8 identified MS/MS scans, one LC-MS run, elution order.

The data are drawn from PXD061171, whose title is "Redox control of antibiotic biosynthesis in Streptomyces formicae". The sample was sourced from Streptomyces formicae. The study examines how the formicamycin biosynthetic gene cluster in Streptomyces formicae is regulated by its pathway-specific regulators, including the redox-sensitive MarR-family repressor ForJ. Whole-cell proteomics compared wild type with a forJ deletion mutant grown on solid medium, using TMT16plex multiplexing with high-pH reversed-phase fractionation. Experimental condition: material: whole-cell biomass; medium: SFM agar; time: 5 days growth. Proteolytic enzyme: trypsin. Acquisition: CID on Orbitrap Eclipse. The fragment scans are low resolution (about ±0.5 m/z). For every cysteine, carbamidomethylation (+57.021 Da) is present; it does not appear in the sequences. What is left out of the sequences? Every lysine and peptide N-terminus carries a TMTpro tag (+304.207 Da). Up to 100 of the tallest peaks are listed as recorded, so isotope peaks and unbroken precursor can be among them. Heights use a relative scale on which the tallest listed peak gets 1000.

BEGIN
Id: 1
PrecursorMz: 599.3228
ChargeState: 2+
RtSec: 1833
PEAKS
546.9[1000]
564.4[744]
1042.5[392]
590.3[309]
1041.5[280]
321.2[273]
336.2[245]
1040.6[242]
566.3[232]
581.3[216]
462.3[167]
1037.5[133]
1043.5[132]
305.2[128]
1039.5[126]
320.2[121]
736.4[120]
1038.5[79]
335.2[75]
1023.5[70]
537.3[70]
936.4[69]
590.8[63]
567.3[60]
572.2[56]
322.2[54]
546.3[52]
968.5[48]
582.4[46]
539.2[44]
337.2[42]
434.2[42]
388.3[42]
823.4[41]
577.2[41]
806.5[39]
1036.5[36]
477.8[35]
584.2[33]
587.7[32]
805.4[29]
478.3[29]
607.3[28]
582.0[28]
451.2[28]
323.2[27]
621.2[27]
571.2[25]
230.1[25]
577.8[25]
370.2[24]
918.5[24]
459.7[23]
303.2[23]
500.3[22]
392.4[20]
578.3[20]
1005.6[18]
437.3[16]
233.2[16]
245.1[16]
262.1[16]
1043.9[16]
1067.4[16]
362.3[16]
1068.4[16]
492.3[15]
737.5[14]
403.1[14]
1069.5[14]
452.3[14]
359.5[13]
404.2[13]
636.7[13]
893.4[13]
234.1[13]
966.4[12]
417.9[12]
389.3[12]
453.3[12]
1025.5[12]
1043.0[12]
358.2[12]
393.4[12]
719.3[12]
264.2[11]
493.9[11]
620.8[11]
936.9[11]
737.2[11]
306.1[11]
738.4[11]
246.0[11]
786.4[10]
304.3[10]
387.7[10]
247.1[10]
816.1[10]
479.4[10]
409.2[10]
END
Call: SSQESISR [very likely, 90%]
Elemental formula: C42[13C]7H85N13[15N]2O19
Precursor mass error: -0.9 ppm
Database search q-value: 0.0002
Neutral mass: 1196.631 Da
Marked peaks:
462.3 y4
392.4 b1
607.3 b3
736.4 b4
823.4 b5
936.4 b6
1023.5 b7
805.4 b5-H2O
918.5 b6-H2O
451.2 a2
590.3 prec-H2O^2

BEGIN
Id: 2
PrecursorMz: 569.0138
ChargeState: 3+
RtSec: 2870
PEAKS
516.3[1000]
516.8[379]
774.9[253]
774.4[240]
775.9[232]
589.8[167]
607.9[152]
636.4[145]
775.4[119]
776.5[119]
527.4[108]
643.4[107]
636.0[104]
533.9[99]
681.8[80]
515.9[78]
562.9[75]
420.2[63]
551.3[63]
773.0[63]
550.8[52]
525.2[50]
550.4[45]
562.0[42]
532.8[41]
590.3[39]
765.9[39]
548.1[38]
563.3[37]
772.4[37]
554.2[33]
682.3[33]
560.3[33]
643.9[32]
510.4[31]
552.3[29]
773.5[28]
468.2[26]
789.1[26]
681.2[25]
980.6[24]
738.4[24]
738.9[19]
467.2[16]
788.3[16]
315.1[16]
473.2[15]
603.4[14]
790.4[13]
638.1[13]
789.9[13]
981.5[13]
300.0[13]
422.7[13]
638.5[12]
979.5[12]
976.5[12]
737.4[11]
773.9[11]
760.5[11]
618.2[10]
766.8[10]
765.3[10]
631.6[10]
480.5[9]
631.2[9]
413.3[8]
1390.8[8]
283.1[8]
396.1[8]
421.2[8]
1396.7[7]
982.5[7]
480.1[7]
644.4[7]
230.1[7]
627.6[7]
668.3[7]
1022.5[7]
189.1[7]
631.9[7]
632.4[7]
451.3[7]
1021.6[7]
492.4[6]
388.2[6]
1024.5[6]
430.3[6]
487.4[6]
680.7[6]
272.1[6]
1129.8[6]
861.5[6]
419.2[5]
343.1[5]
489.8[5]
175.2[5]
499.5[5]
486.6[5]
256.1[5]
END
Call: DGVVAKPPTGR [very likely, 90%]
Elemental formula: C63[13C]14H131N17[15N]4O21
Precursor mass error: +0.9 ppm
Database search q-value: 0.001
Neutral mass: 1704.020 Da
Marked peaks:
527.4 y5
516.3 y7^2
643.4 y10^2
420.2 b1
589.8 b6^2
765.9 b10^2
563.3 prec-H2O^3
421.2 b1 isotope

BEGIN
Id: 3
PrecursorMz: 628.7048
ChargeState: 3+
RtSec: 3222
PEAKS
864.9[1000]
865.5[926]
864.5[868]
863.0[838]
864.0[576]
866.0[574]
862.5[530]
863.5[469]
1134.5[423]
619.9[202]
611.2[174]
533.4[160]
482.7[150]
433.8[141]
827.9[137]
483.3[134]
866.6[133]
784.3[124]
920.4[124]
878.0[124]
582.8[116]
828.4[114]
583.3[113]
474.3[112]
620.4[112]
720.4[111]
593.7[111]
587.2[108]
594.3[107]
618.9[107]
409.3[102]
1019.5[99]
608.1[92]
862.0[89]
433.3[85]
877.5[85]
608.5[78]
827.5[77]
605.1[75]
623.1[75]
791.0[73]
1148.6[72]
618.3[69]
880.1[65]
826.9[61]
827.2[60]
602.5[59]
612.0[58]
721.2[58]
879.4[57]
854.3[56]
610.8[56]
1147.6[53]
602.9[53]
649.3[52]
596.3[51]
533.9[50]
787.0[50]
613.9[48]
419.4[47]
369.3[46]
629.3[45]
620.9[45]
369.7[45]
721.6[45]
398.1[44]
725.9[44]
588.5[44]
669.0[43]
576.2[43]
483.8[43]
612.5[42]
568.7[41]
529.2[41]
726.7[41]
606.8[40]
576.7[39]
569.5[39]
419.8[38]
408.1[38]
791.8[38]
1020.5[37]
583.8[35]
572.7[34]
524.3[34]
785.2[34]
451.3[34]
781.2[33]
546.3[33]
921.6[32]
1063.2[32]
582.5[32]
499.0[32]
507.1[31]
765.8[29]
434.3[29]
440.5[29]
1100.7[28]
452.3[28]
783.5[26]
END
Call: KGAVTVATNMAGR [near certain, 99%]
Elemental formula: C68[13C]14H144N20[15N]4O23S
Precursor mass error: +0.9 ppm
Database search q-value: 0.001
Neutral mass: 1883.093 Da
Marked peaks:
649.3 y6
720.4 y7
920.4 y9
1019.5 y10
865.5 b3
433.3 b3^2
482.7 b4^2
533.4 b5^2
582.8 b6^2
721.2 y7 isotope
1020.5 y10 isotope

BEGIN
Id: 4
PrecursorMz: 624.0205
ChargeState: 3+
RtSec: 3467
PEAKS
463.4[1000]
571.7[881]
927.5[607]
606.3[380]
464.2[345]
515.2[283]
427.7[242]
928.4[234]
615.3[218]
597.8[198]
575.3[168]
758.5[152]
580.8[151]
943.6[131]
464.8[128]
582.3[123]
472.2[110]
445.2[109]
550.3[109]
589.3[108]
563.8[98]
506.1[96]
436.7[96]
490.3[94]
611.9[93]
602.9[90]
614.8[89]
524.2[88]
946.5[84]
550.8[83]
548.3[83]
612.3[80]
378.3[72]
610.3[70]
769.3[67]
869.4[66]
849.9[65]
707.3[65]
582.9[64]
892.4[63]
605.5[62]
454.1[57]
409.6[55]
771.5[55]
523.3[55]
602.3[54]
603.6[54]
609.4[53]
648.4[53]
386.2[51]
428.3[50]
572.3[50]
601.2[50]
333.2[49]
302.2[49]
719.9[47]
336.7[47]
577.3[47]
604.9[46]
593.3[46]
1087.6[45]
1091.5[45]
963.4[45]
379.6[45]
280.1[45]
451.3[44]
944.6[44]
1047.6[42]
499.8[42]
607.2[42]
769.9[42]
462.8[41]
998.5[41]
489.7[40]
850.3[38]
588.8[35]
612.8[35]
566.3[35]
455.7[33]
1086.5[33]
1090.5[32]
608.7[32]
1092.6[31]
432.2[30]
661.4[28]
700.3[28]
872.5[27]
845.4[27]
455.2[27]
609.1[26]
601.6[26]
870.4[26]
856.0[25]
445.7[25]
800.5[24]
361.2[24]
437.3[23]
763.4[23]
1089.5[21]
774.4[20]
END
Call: AAGAPVTAPGNNLVTGR [very likely, 90%]
Elemental formula: C74[13C]7H137N23[15N]2O25
Precursor mass error: +0.2 ppm
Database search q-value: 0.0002
Neutral mass: 1869.040 Da
Marked peaks:
333.2 y3
432.2 y4
927.5 y9
998.5 y10
550.3 y11^2
575.3 b4
771.5 b6
872.5 b7
943.6 b8
472.2 b8^2
606.3 b11^2
463.4 b8-H2O^2
928.4 y9 isotope
944.6 b8 isotope

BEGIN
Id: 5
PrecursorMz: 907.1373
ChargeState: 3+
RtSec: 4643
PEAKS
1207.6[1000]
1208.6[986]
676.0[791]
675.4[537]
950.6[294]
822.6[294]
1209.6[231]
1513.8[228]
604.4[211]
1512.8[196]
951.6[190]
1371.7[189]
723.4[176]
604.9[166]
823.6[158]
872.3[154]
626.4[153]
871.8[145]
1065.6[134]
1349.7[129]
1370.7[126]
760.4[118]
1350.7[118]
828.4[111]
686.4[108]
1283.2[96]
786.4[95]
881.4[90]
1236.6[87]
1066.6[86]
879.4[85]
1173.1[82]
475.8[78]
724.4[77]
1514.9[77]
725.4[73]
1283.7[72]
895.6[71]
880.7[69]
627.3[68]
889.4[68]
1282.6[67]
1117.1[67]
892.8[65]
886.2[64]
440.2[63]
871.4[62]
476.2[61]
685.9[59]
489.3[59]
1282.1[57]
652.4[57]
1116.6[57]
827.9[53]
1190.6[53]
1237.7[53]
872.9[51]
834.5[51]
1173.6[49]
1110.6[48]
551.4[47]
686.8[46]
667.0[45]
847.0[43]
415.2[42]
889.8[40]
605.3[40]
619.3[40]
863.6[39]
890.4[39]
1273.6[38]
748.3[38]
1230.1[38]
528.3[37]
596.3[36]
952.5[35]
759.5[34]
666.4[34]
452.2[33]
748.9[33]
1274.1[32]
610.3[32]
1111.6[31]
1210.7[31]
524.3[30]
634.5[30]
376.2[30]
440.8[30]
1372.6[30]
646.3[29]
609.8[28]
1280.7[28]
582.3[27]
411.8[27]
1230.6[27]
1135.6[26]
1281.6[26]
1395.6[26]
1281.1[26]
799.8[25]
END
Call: FVTAVGADGNLYPCPQVHLNSR [near certain, 99%]
Elemental formula: C114[13C]7H188N32[15N]2O35S
Precursor mass error: +1.0 ppm
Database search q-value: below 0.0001
Neutral mass: 2718.390 Da
Marked peaks:
376.2 y3
489.3 y4
626.4 y5
1110.6 y9
1207.6 y10
604.4 y10^2
1370.7 y11
685.9 y11^2
828.4 y14^2
551.4 b2
652.4 b3
723.4 b4
822.6 b5
879.4 b6
1065.6 b8
1236.6 b10
1349.7 b11
675.4 b11^2
1512.8 b12
1173.1 b19^2
1190.6 y10-NH3
950.6 y8 or b7
627.3 y5 isotope
724.4 b4 isotope
823.6 b5 isotope
1066.6 b8 isotope
1111.6 y9 isotope
1237.7 b10 isotope
1350.7 b11 isotope
1513.8 b12 isotope

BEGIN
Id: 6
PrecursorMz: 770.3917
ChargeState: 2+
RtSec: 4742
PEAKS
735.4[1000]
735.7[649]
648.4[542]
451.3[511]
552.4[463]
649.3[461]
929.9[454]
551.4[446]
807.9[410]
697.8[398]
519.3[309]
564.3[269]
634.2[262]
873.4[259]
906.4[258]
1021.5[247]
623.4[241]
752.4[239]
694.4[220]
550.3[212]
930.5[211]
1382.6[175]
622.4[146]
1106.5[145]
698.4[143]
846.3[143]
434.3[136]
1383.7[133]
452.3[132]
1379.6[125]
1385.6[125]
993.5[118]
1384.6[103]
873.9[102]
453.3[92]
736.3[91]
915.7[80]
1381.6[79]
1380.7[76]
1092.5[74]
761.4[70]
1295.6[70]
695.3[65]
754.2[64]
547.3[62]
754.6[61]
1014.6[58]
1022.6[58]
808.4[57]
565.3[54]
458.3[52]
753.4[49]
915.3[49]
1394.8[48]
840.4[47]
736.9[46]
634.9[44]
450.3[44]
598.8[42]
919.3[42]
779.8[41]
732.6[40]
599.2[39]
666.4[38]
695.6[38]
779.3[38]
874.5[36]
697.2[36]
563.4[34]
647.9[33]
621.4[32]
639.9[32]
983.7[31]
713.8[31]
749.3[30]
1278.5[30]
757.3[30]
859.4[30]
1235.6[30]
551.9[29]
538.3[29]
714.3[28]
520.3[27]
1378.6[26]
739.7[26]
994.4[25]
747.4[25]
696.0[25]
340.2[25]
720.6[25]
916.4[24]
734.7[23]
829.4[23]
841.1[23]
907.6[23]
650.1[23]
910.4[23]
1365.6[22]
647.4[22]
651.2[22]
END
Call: ELFPDDAWSR [very likely, 90%]
Elemental formula: C64[13C]7H103N15[15N]2O21
Precursor mass error: -0.1 ppm
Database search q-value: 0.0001
Neutral mass: 1538.769 Da
Marked peaks:
519.3 y4
634.2 y5
749.3 y6
846.3 y7
993.5 y8
1106.5 y9
434.3 b1
547.3 b2
694.4 b3
906.4 b5
1021.5 b6
1092.5 b7
1278.5 b8
1365.6 b9
829.4 y7-NH3
666.4 a3
761.4 prec-H2O^2
520.3 y4 isotope
695.3 b3 isotope
907.6 b5 isotope
994.4 y8 isotope
1022.6 b6 isotope

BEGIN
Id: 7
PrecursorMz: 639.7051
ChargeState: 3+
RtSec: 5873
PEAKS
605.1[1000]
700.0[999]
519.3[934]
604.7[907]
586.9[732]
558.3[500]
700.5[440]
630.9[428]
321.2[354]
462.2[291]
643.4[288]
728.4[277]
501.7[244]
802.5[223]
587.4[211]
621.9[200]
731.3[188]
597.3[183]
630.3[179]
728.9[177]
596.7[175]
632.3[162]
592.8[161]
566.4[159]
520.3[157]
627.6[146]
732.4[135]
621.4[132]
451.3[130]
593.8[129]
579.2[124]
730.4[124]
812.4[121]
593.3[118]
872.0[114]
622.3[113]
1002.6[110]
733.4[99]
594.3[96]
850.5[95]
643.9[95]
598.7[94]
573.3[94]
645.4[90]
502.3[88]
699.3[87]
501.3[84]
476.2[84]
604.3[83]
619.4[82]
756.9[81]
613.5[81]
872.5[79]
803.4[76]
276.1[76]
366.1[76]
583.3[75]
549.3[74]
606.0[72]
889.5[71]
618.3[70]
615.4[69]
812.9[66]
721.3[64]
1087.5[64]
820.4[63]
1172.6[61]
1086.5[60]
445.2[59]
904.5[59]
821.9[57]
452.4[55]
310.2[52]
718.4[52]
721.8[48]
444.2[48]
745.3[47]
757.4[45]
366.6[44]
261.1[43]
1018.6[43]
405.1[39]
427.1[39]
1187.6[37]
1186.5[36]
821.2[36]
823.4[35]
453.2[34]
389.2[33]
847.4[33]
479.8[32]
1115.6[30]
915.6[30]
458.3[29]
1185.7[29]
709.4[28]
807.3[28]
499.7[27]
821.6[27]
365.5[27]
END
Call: IVNEELIGILGGETR [near certain, 99%]
Elemental formula: C78[13C]7H146N20[15N]2O27
Precursor mass error: +1.6 ppm
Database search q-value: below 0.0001
Neutral mass: 1916.093 Da
Marked peaks:
276.1 y2
405.1 y3
462.2 y4
519.3 y5
632.3 y6
745.3 y7
802.5 y8
915.6 y9
458.3 y9^2
889.5 b5
1002.6 b6
1115.6 b7
558.3 b7^2
1172.6 b8
586.9 b8^2
643.4 b9^2
700.0 b10^2
728.9 b11^2
756.9 b12^2
872.0 b14^2
444.2 y4-H2O
501.3 y5-H2O
613.5 b3-H2O
812.4 b13-H2O^2
520.3 y5 isotope
803.4 y8 isotope

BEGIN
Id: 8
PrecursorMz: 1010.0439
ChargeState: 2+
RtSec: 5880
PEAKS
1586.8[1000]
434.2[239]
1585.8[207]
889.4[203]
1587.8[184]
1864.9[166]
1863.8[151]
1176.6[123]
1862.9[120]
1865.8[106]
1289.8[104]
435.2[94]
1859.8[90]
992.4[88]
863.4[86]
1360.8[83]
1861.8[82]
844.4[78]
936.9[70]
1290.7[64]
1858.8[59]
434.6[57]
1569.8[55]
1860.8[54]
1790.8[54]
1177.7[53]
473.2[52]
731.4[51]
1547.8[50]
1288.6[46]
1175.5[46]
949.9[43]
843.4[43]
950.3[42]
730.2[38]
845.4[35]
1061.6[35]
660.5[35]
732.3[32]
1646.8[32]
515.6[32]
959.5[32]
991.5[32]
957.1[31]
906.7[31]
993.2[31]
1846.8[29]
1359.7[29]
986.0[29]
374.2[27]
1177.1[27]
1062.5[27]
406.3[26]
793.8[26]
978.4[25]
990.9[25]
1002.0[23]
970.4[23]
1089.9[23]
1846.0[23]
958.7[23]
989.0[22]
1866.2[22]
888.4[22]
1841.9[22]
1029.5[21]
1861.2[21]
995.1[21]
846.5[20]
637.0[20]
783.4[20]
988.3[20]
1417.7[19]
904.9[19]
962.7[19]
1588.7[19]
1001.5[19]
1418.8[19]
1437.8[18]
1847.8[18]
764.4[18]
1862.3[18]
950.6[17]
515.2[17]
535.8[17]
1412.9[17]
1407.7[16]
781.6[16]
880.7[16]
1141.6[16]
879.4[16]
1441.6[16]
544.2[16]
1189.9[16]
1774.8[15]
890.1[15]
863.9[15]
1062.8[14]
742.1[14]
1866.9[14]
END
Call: EPEALNAFLQEVGAAR [near certain, 99%]
Elemental formula: C83[13C]7H144N22[15N]2O28
Precursor mass error: -1.2 ppm
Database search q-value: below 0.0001
Neutral mass: 2018.073 Da
Marked peaks:
374.2 y4
473.2 y5
843.4 y8
1061.6 y10
1175.5 y11
1288.6 y12
1359.7 y13
1585.8 y15
434.2 b1
660.5 b3
731.4 b4
844.4 b5
1029.5 b7
1176.6 b8
1289.8 b9
1417.7 b10
406.3 a1
845.4 b5 isotope
1062.5 y10 isotope
1290.7 b9 isotope
1418.8 b10 isotope